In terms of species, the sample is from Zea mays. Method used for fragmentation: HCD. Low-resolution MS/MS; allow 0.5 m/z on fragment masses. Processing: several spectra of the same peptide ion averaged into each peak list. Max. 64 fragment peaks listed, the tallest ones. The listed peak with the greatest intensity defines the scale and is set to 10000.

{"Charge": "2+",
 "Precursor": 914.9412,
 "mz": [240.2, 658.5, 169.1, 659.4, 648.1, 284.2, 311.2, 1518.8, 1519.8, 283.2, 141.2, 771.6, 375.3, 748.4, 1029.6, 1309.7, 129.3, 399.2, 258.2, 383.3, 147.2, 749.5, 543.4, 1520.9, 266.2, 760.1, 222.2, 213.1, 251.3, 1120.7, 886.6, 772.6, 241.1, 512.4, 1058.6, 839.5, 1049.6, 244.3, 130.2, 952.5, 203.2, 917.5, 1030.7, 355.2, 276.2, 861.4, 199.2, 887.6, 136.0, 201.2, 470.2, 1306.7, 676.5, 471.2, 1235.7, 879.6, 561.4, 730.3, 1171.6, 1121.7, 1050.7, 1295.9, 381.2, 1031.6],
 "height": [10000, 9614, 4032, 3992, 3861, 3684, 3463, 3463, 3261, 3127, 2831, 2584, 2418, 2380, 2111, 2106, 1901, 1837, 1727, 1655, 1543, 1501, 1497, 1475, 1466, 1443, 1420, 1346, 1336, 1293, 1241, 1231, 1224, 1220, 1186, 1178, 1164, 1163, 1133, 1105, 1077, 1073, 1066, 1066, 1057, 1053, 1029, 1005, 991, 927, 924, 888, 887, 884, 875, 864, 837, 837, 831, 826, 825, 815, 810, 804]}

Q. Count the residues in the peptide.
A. Length: 17 residues.

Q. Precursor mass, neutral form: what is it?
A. First m/z − 1.00728, then × 2: 1827.868 Da.

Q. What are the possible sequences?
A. APAAPDADAYDIPWVEK
Match confidence: 99%

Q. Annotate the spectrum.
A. 147.2 is y(1), 276.2 is y(2), 375.3 is y(3), 561.4 is y(4), 658.5 is y(5), 771.6 is y(6), 886.6 is y(7), 1049.6 is y(8), 1120.7 is y(9), 1235.7 is y(10), 1306.7 is y(11), 1518.8 is y(13), 760.1 is y(13) 2+, 879.6 is y(16) 2+, 169.1 is b(2), 240.2 is b(3), 311.2 is b(4), 1058.6 is b(11), 1171.6 is b(12), 258.2 is y(2)-H2O, 543.4 is y(4)-H2O, 222.2 is b(3)-H2O, 141.2 is a(2), 283.2 is a(4), 136.0 is immonium Y, 659.4 is y(5) iso1, 772.6 is y(6) iso1, 1050.7 is y(8) iso1, 1121.7 is y(9) iso1, 1519.8 is y(13) iso1

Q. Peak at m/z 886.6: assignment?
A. The peak at m/z 886.6 is y(7): the last 7 residues (DIPWVEK), charge 1+.

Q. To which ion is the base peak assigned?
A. Ion b(3) is the peak at m/z 240.2: the first 3 residues (APA), charge 1+.

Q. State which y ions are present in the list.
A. y1, y2, y3, y4, y5, y6, y7, y8, y9, y10, y11, y13 and y16.

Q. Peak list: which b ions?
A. b2, b3, b4, b11 and b12.